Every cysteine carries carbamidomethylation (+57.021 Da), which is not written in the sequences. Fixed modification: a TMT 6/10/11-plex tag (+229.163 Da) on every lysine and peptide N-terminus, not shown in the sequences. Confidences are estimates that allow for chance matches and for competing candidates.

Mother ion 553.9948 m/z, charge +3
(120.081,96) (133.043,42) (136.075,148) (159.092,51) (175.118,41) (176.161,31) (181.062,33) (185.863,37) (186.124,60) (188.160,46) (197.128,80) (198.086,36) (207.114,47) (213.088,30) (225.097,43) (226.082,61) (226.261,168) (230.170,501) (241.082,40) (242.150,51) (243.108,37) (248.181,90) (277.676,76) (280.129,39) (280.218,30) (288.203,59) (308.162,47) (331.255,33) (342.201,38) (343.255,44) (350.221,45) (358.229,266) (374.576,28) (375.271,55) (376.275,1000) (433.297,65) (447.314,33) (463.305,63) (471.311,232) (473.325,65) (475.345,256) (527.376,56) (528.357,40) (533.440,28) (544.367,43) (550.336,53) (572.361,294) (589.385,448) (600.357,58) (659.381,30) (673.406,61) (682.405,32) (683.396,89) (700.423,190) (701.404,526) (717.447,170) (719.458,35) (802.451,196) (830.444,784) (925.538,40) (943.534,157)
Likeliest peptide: QLTEELQNVK (confidence 0.99)
Calculated monoisotopic mass: 1658.9609 Da; Error: +1.0 ppm; Bonds covered: 9 of 9; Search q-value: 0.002; From protein: Syntaxin-binding protein 4 (STXBP4, Q6ZWJ1); Location: 327-336; Order taken from the database: none
Assignments: 230.170 -> cleaved tag, 242.150 -> LQ internal, 243.108 -> QN internal, 358.229 -> b1+, 376.275 -> y1+, 471.311 -> b2+, 475.345 -> y2+, 544.367 -> a3+, 572.361 -> b3+, 589.385 -> y3+, 673.406 -> a4+, 683.396 -> b4-H2O+, 700.423 -> y4-NH3+, 701.404 -> b4+, 717.447 -> y4+, 802.451 -> a5+, 830.444 -> b5+, 943.534 -> b6+

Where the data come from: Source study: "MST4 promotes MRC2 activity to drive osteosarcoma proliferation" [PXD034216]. The sample under study is from Homo sapiens. The digest was prepared with trypsin. Spectra were acquired by HCD fragmentation; the instrument was Orbitrap Fusion.